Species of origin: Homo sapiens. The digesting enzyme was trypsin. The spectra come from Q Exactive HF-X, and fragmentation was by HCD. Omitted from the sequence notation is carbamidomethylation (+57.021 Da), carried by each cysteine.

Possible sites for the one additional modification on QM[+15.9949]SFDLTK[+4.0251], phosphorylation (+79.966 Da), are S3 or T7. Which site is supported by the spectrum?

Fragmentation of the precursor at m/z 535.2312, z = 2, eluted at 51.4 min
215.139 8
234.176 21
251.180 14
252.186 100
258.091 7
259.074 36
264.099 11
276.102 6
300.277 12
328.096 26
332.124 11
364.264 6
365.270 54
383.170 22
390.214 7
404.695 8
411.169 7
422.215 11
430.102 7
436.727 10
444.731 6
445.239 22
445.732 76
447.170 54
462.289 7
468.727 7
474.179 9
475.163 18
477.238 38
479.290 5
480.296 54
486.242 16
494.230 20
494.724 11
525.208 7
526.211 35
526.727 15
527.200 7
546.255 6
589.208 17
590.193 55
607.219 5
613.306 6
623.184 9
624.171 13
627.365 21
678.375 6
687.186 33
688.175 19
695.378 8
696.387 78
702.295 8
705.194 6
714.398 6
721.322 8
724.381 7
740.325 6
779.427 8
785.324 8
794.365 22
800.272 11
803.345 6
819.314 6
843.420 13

What is seen for y2 at 252.186, y3 at 365.270 and y4 at 480.296 fits S3 and does not fit T7. The answer is S3, corresponding to QM[+15.9949]S[+79.9663]FDLTK[+4.0251].

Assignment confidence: almost certain, 99%
Peak annotations:
* 215.14 = internal LT
* 234.18 = y2-H2O
* 252.19 = y2
* 258.09 = b2-H2O
* 259.07 = b2-NH3
* 276.10 = b2
* 365.27 = y3
* 422.22 = y7-H3PO4++
* 430.10 = internal S[+79.9663]FD
* 462.29 = y4-H2O
* 477.24 = internal FDLT
* 480.30 = y4
* 486.24 = p-H3PO4++
* 607.22 = b5-H3PO4
* 627.37 = y5
* 687.19 = b5-H2O
* 688.18 = b5-NH3
* 696.39 = y6-H3PO4
* 705.19 = b5
* 794.37 = y6
* 800.27 = b6-H2O
* 843.42 = y7-H3PO4